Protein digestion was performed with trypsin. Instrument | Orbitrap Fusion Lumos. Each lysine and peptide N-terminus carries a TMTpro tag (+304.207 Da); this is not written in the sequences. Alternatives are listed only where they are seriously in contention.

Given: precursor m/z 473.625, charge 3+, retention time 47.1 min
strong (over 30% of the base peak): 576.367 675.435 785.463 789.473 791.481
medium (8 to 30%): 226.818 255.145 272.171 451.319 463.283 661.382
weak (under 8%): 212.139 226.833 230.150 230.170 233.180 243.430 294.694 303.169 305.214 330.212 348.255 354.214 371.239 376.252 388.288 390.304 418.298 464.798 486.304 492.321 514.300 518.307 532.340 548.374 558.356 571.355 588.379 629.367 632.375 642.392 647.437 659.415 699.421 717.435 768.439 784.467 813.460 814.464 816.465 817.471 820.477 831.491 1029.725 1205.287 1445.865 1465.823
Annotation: y1 at 451.319, y2 at 588.379, y2²⁺ at 294.694, y3 at 659.415, y3²⁺ at 330.212, b1 at 418.298, b2 at 532.340, b3 at 661.382, b5 at 831.491, y2-NH3 at 571.355, y3-NH3 at 642.392, b5-NH3 at 814.464, a1 at 390.304, intact tag at 305.214
Top hit: LNEVAHK
Match probability: 90%
PTMs: only the fixed ones
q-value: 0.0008